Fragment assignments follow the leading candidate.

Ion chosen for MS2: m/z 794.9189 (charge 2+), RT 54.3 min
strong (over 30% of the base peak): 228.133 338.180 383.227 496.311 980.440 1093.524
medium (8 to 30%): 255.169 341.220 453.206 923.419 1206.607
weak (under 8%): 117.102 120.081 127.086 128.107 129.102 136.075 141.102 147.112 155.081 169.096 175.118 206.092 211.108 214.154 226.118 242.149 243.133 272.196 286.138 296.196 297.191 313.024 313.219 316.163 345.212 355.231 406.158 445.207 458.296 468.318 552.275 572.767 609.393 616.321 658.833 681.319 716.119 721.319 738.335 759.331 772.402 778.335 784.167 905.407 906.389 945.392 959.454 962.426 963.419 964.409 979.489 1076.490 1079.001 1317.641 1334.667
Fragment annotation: y1 +R 175.12; y2 +Y 338.18; y3 +D 453.21; y4 +V 552.28; y5 +E 681.32; y7 +QN 923.42; y8 +G 980.44; y9 +L 1093.52; y10 +L 1206.61; y11 +Q 1334.67; b2 +(ac)-IV 255.17; b3 +Q 383.23; b4 +L 496.31; b5 +L 609.39; y6-17 778.34; y7-18 905.41; y7-17 906.39; y8-18 962.43; y8-17 963.42; y9-17 1076.49; y11-17 1317.64; y11-18^2 658.83; a1 128.11; a3 355.23; a4 468.32; int QL-28 214.15; int VQ 228.13; int QL 242.15; int VQL 341.22; imm(Y) 136.08
Shortlist:
#1 (ac)-IVQLLGQNEVDYR [99%]
Elemental formula: C70H113N19O23
Matched intensity: 87%
Backbone bonds with an ion: 10 of 12
Measured neutral mass: 1587.823 Da
Order taken from the database: I1-V2, Q7-N8

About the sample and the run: The origin of the sample is Homo sapiens. Proteins were cut into peptides with trypsin. The fragmentation method was HCD.